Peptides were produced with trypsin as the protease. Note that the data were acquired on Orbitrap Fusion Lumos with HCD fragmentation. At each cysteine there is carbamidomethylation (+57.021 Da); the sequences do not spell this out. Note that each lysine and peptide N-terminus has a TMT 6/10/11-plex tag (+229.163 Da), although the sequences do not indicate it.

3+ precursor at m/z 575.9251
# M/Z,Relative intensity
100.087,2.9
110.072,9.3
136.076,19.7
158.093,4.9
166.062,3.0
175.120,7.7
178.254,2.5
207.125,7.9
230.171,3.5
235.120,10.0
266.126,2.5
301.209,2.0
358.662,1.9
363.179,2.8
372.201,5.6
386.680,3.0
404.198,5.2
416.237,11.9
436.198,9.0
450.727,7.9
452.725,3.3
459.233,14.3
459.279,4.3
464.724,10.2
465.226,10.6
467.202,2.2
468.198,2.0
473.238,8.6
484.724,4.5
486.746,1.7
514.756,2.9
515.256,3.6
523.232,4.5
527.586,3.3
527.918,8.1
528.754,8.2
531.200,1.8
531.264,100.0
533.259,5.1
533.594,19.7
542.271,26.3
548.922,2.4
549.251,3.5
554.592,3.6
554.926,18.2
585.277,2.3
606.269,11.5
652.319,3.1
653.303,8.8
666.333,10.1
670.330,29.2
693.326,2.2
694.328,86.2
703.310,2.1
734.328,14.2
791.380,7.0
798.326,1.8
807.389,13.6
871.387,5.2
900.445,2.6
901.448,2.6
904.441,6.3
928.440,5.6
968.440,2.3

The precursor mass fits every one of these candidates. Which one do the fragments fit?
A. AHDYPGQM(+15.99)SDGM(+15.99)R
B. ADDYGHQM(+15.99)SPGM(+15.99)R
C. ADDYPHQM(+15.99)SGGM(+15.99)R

Option C: ADDYPHQM(+15.99)SGGM(+15.99)R. The matched b and y ions number 2 for A, 5 for B and 13 for C.

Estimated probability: 99%
Assignments: immonium H 110.072, immonium Y 136.076, y1-17 158.093, y1 175.120, internal-PH-28 207.125, whole tag 230.171, internal-PH 235.120, internal-HQ 266.126, b1 301.209, internal-PHQ 363.179, y4-64 372.201, b2 416.237, y4 436.198, y5-64 459.233, b6^2+ 464.724, b6^2+ 13C 465.226, y8^2+ 468.198, y5 523.232, b7^2+ 528.754, b3 531.264, prec-64^3+ 554.592, y6-64 606.269, a4 666.333, b4 694.328, y7-64 734.328, b5 791.380, y7 798.326, y8-64 871.387, a6 900.445, a6 13C 901.448, b6 928.440, y9-64 968.440